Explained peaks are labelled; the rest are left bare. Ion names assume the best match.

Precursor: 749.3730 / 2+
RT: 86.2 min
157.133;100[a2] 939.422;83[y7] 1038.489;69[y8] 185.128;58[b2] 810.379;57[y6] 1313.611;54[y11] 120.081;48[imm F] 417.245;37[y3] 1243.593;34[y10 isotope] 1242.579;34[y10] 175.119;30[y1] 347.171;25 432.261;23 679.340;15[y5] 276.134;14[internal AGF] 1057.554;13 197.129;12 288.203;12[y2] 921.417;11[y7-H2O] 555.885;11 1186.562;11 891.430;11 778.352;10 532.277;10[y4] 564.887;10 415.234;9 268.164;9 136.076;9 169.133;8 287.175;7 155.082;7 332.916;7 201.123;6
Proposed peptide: AIAGFVEMFDELR
Reliability: 0.99
Mods: none
Calculated monoisotopic mass: 1496.7334 Da
Matched intensity: 78%
Bonds covered: 10 of 12
Organism: Mycobacterium tuberculosis
Neutral mass: 1496.731 Da

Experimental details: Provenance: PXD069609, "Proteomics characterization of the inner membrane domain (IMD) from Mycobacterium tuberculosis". Source species: Mycobacterium tuberculosis TBR27. Sample conditions: material: inner membrane domain fraction; medium: Middlebrook 7H9 with OADC. Proteins were proteolysed with trypsin. Instrument = Q Exactive.